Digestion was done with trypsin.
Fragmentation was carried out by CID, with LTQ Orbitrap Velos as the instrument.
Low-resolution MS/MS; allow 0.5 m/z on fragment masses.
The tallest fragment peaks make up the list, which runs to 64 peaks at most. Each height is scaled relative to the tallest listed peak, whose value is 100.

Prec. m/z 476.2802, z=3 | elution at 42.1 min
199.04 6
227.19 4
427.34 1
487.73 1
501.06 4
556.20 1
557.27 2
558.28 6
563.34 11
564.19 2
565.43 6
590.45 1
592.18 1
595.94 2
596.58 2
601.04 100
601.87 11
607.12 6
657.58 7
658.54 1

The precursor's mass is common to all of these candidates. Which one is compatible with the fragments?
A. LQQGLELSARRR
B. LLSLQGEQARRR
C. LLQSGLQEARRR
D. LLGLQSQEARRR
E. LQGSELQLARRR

Answer: B
Match counts for b and y ions: 5 for A, 8 for B, 5 for C, 5 for D and 3 for E.

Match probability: 0.99
Fragment matches: {"y4": 558.28, "y8^2": 501.06, "y9^2 +L": 557.27, "y10^2 +S": 601.04, "y11^2 +L": 657.58, "b2 +LL": 227.19, "b4 +SL": 427.34}